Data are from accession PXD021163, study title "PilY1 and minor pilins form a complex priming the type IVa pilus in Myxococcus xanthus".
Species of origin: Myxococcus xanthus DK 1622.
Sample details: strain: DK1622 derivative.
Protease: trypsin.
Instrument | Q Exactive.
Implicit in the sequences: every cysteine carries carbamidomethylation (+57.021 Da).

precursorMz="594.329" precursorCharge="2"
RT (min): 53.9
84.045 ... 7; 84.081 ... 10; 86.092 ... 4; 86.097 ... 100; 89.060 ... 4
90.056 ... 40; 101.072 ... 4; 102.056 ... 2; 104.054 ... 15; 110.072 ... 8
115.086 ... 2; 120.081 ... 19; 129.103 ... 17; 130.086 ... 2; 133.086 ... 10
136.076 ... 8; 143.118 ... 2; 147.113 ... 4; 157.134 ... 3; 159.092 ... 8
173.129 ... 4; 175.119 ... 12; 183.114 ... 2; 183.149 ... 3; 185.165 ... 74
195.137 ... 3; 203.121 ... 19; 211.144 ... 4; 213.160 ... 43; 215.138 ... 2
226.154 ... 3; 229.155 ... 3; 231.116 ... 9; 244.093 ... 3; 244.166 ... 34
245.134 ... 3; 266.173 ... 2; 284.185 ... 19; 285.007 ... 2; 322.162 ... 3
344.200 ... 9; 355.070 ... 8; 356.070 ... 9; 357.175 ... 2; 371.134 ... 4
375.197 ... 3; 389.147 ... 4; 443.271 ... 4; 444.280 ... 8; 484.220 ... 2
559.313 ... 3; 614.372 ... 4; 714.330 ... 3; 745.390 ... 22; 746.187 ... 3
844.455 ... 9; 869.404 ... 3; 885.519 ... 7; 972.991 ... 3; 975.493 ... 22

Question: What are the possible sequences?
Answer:
* LVMVWDSLPK, near certain, 99%

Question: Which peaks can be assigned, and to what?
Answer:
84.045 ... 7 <?>; 84.081 ... 10 <imm. K-NH3>; 86.092 ... 4 <?>; 86.097 ... 100 <imm. L/I>; 89.060 ... 4 <?>
90.056 ... 40 <?>; 101.072 ... 4 <?>; 102.056 ... 2 <?>; 104.054 ... 15 <imm. M>; 110.072 ... 8 <?>
115.086 ... 2 <?>; 120.081 ... 19 <?>; 129.103 ... 17 <y1-H2O+>; 130.086 ... 2 <y1-NH3+>; 133.086 ... 10 <?>
136.076 ... 8 <?>; 143.118 ... 2 <?>; 147.113 ... 4 <y1+>; 157.134 ... 3 <?>; 159.092 ... 8 <imm. W>
173.129 ... 4 <?>; 175.119 ... 12 <?>; 183.114 ... 2 <?>; 183.149 ... 3 <int LP-CO>; 185.165 ... 74 <a2+>
195.137 ... 3 <?>; 203.121 ... 19 <int VM-CO>; 211.144 ... 4 <int LP>; 213.160 ... 43 <b2+>; 215.138 ... 2 <?>
226.154 ... 3 <y2-H2O+>; 229.155 ... 3 <?>; 231.116 ... 9 <int VM>; 244.093 ... 3 <?>; 244.166 ... 34 <y2+>
245.134 ... 3 <?>; 266.173 ... 2 <?>; 284.185 ... 19 <?>; 285.007 ... 2 <?>; 322.162 ... 3 <?>
344.200 ... 9 <b3+>; 355.070 ... 8 <?>; 356.070 ... 9 <?>; 357.175 ... 2 <?>; 371.134 ... 4 <int WDS-H2O>
375.197 ... 3 <?>; 389.147 ... 4 <int WDS>; 443.271 ... 4 <b4+>; 444.280 ... 8 <y4+>; 484.220 ... 2 <?>
559.313 ... 3 <y5+>; 614.372 ... 4 <?>; 714.330 ... 3 <?>; 745.390 ... 22 <y6+>; 746.187 ... 3 <?>
844.455 ... 9 <y7+>; 869.404 ... 3 <?>; 885.519 ... 7 <?>; 972.991 ... 3 <?>; 975.493 ... 22 <y8+>

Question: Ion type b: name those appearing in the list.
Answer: b2, b3 and b4.